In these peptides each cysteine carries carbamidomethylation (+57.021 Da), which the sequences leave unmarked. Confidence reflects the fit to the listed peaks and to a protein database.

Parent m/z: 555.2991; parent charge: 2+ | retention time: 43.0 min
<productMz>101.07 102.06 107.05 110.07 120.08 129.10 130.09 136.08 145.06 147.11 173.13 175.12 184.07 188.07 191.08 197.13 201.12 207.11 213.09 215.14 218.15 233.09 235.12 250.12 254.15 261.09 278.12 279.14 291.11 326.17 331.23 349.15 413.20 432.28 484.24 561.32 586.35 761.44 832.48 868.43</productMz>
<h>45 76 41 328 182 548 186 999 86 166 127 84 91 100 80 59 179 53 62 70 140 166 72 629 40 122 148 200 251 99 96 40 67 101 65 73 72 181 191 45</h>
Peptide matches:
1) NYASLETLAK (secure, 99%)
Mods: none | Calculated monoisotopic mass: 1108.5764 Da | Matched intensity: 63% | Source protein: Response regulator (FUT82_13040, A0A0B7GU24) | Measured neutral mass: 1108.584 Da
Explained peaks:
* 102.06 = immonium E
* 129.10 = y1-H2O
* 130.09 = y1-NH3
* 136.08 = immonium Y
* 147.11 = y1
* 197.13 = int TL-H2O
* 201.12 = y2-NH3
* 215.14 = int TL
* 218.15 = y2
* 250.12 = a2
* 261.09 = b2-NH3
* 278.12 = b2
* 331.23 = y3
* 349.15 = b3
* 432.28 = y4
* 561.32 = y5
* 761.44 = y7
* 832.48 = y8

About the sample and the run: Sample conditions: material: cell pellet. The protein sample was treated with trypsin for digestion. For these measurements the instrument was Q Exactive.